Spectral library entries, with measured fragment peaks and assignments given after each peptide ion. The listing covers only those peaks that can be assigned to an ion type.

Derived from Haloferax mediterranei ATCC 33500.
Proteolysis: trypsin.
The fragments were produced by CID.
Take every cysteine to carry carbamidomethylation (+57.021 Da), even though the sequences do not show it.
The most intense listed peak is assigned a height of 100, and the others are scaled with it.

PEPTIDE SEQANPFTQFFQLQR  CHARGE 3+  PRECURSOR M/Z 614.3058
#1 60.045  15 (a1)
#2 70.065  31 (immonium P)
#3 74.060  12 (immonium T)
#4 86.096  18 (immonium L/I)
#5 101.070  35 (immonium Q)
#6 120.081  100 (immonium F)
#7 175.121  33 (y1)
#8 189.087  27 (a2)
#9 217.082  36 (b2)
#10 314.144  12 (internal QAN)
#11 345.139  8 (b3)
#12 416.264  30 (y3)
#13 527.287  9 (y4-NH3)
#14 530.216  16 (b5)
#15 544.320  19 (y4)
#16 647.831  15 (y10-NH3^2+)
#17 691.386  35 (y5)
#18 774.340  12 (b7)
#19 838.455  25 (y6)
#20 966.506  9 (y7)
#21 1067.563  9 (y8)
#22 1068.559  11 (y8 13C)
How sure: 99%

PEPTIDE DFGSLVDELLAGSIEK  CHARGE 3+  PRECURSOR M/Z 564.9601
#1 84.043  4 (immonium E-H2O)
#2 86.096  100 (immonium L/I)
#3 147.113  5 (y1)
#4 235.110  18 (a2)
#5 258.141  6 (y2-H2O)
#6 263.098  15 (b2)
#7 276.154  4 (y2)
#8 320.119  10 (b3)
#9 359.207  8 (y7^2+)
#10 520.242  4 (b5)
#11 533.293  23 (y5)
#12 604.327  29 (y6)
#13 717.407  22 (y7)
#14 863.388  10 (b8)
#15 976.461  6 (b9)
#16 1074.556  6 (y10)
How sure: 99%